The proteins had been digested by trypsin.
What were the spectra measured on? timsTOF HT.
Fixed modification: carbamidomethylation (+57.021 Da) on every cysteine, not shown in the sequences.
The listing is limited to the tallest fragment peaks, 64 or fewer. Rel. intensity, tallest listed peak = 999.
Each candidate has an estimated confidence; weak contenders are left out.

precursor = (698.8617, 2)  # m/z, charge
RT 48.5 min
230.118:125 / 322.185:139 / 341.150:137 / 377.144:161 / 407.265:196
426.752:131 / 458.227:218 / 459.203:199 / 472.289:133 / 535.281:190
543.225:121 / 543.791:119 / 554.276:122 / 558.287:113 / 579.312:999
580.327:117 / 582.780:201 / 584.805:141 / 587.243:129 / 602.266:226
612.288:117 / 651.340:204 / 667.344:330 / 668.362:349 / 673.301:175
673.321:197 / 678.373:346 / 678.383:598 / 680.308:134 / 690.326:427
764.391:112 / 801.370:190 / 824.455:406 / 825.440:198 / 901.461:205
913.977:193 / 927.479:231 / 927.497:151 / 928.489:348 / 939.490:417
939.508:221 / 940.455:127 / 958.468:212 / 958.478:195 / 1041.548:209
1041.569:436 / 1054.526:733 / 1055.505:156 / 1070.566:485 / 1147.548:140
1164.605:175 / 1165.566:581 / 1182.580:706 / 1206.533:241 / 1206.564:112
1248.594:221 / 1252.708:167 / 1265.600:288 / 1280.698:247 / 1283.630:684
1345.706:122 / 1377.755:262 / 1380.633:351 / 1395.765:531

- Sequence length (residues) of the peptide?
  The peptide has 12 residues.

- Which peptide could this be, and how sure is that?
  1) ITQDNFVGDFLK (prob. 99%)

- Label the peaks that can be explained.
  579.312 y5, 1054.526 y9, 1182.580 y10, 1283.630 y11, 678.383 y6, 1165.566 y10-NH3, 939.490 y8, 1265.600 y11-H2O, 458.227 b4, 582.780 y10-H2O++, 825.440 y7, 407.265 y3, 801.370 b7-NH3, 377.144 DNF internal

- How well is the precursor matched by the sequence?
  The theoretical value, m/z 698.8590, yields a relative error of +3.9 ppm.